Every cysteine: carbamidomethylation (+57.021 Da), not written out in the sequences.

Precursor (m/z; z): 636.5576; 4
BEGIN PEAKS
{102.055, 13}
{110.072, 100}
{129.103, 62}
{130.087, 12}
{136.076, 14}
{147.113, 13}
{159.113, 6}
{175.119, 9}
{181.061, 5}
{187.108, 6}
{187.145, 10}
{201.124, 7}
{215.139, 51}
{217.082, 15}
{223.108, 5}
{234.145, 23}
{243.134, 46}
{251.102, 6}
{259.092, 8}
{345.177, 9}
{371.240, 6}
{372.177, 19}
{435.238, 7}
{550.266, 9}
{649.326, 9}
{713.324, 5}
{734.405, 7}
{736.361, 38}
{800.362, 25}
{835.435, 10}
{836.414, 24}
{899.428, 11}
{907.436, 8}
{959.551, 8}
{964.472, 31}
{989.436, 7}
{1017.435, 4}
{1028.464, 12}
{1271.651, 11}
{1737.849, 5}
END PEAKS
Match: DEKDYTAGHLQGAIHASADTVESK
Assignment confidence: low, 60%
Precursor neutral mass: 2542.201 Da
Matched peaks:
y1: 147.113
y2: 234.145
y8: 836.414
y9: 907.436
b9: 1017.435
y1-H2O: 129.103
y1-NH3: 130.087
a2: 217.082
a3: 345.177
a9: 989.436
immonium E: 102.055
immonium H: 110.072
immonium Y: 136.076

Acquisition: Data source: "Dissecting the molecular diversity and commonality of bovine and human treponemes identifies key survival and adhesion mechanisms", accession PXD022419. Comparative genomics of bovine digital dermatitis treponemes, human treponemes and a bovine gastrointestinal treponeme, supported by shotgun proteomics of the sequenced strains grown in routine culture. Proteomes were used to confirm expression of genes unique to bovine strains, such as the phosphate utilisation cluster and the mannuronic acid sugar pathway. Experimental condition: organism: Treponema pedis; material: cell pellet. Protein digestion was performed with trypsin. Measured on Q Exactive.